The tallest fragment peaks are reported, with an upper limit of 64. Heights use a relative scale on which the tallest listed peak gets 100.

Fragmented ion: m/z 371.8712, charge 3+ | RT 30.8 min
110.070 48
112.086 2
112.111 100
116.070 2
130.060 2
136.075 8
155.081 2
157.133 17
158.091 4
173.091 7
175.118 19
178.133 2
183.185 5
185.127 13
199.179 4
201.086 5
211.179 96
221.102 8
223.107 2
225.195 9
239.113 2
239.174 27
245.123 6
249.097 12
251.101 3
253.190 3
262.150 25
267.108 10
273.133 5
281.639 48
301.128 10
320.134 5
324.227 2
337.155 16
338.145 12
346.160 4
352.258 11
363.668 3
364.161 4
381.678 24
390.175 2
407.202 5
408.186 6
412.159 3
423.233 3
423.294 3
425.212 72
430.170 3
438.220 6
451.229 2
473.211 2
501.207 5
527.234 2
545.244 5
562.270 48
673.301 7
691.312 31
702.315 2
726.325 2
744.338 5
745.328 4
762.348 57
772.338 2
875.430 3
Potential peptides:
1) [Delta:H(2)C(2)]-VIIAEHYSR [probable]
Mods: an acetaldehyde adduct on the N-terminus
Calculated monoisotopic mass: 1112.5978 Da
Precursor error: -5.4 ppm
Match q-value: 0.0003
Taxon: Flavobacterium johnsoniae
Measured neutral mass: 1112.592 Da
Order not shown by the fragments: V1-I2
Ion assignments:
110.070 48 H immonium
112.086 2 R-NH3 immonium
112.111 100 ?
116.070 2 ?
130.060 2 ?
136.075 8 Y immonium
155.081 2 ?
157.133 17 int IA-CO
158.091 4 y1-NH3
173.091 7 int AE-CO
175.118 19 y1
178.133 2 ?
183.185 5 ?
185.127 13 int IA
199.179 4 ?
201.086 5 int AE
211.179 96 a2
221.102 8 ?
223.107 2 int YS-CO
225.195 9 ?
239.113 2 int EH-CO
239.174 27 b2
245.123 6 y2-NH3
249.097 12 int EH-H2O
251.101 3 int YS
253.190 3 ?
262.150 25 y2
267.108 10 int EH
273.133 5 int HY-CO
281.639 48 y4²⁺
301.128 10 int HY
320.134 5 int AEH-H2O
324.227 2 ?
337.155 16 y5-H2O²⁺
338.145 12 int AEH
346.160 4 y5²⁺
352.258 11 b3
363.668 3 ?
364.161 4 ?
381.678 24 y6²⁺
390.175 2 ?
407.202 5 y3-H2O
408.186 6 y3-NH3
412.159 3 int EHY-H2O
423.233 3 ?
423.294 3 b4
425.212 72 y3
430.170 3 int EHY
438.220 6 y7²⁺
451.229 2 int IAEH
473.211 2 ?
501.207 5 int AEHY
527.234 2 ?
545.244 5 y4-NH3
562.270 48 y4
673.301 7 y5-H2O
691.312 31 y5
702.315 2 ?
726.325 2 ?
744.338 5 y6-H2O
745.328 4 y6-NH3
762.348 57 y6
772.338 2 ?
875.430 3 y7

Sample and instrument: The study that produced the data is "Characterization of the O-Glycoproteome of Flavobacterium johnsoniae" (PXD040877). Sample from Flavobacterium johnsoniae UW101. Sample details: strain: UW101; material: soluble fraction; extract: SDS-PAGE gel bands, trypsin digest. Cleavage enzyme: trypsin. Instrument = Orbitrap Fusion Lumos.